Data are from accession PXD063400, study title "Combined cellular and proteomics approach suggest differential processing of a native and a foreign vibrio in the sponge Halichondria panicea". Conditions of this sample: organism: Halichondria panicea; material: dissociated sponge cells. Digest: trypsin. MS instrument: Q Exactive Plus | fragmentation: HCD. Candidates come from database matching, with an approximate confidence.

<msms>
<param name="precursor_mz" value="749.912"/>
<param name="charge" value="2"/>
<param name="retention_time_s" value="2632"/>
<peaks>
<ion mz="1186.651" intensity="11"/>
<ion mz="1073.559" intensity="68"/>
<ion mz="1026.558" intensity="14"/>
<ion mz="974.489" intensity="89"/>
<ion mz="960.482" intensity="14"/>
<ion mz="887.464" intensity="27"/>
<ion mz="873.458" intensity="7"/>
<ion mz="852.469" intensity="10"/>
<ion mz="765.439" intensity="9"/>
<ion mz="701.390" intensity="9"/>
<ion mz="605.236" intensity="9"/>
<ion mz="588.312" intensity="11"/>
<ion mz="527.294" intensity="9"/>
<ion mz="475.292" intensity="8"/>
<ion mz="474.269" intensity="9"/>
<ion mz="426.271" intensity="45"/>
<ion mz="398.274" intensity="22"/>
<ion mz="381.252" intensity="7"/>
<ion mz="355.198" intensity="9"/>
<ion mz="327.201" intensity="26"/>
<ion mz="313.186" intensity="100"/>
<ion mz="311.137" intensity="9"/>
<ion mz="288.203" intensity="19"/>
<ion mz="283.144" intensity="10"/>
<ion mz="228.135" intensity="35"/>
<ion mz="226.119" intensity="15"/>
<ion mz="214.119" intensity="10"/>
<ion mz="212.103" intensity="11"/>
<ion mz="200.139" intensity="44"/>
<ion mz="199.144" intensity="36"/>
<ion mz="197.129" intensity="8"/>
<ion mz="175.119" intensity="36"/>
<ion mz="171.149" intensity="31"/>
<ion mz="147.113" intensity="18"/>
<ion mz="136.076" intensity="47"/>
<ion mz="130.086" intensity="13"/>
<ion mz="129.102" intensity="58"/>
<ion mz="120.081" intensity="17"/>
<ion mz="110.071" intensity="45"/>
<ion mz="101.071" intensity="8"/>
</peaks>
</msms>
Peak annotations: y1 +K = 147.113, y5 = 474.269, y6 +N = 588.312, y7 +L = 701.390, y9 +GE = 887.464, y10 +S = 974.489, y11 +V = 1073.559, y12 +I = 1186.651, b2 +VV = 199.144, b3 +N = 313.186, b4 +I = 426.271, y1-H2O = 129.102, y1-NH3 = 130.086, y2-H2O = 200.139, a2 = 171.149, a4 = 398.274, VN internal = 214.119, NI internal = 228.135, VNI internal = 327.201
Proposed sequence: VVNIVSGELNNAAAK, 99%
PTMs: none | Theoretical neutral mass: 1497.8151 Da | Backbone bonds with an ion: 9 of 14 | Observed mass: 1497.809 Da | Order not fixed by the main ion series: G7-E8, N11-A14